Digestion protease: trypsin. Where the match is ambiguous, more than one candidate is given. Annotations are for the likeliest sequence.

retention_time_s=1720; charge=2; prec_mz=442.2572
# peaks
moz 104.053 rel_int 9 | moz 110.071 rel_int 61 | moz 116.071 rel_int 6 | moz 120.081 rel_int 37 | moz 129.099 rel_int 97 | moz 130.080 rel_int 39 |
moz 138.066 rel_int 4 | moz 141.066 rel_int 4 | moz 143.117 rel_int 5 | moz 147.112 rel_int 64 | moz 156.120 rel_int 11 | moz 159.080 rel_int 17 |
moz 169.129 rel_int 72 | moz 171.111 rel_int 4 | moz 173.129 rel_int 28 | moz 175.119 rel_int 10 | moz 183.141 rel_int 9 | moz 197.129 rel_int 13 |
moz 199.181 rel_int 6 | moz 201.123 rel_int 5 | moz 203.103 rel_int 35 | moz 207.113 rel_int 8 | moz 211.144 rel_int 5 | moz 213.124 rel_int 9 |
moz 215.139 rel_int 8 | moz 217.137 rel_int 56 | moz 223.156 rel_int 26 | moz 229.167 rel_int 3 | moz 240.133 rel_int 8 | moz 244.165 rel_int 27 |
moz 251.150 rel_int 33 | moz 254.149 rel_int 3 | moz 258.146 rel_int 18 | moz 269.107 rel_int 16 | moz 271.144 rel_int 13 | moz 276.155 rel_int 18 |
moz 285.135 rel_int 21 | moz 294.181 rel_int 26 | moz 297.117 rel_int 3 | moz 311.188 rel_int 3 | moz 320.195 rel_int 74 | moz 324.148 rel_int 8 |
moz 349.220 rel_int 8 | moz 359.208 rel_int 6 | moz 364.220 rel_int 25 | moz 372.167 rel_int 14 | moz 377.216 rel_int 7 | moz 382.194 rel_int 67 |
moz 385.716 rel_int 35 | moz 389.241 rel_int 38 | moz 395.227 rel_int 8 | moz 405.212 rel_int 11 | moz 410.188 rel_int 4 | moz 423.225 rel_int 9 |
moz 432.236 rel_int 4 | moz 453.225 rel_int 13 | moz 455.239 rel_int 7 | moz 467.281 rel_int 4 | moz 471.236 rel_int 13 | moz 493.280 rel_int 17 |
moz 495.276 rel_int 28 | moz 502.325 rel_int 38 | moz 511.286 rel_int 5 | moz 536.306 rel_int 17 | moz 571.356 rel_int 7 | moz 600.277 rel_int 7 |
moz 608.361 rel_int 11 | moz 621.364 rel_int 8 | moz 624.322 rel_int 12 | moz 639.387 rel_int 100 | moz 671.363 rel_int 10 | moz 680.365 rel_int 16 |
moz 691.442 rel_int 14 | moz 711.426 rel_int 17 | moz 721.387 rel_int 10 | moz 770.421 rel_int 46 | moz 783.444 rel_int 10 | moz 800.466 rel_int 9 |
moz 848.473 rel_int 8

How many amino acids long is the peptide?
Residue count: 7.

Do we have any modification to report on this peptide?
No, none.

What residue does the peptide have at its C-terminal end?
It is lysine (K).

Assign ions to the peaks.
147.112 y1 +K, 276.155 y2 +E, 389.241 y3 +I, 502.325 y4 +I, 639.387 y5 +H, 320.195 y5²⁺, 770.421 y6 +M, 385.716 y6²⁺, 382.194 b3 +LMH, 495.276 b4 +I, 608.361 b5 +I, 258.146 y2-H2O, 311.188 y5-H2O²⁺, 217.137 a2, 467.281 a4, 223.156 int HI-CO, 251.150 int HI, 269.107 int MH, 493.280 int HIIE, 104.053 immonium M, 110.071 immonium H

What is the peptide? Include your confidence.
1) LMHIIEK	99%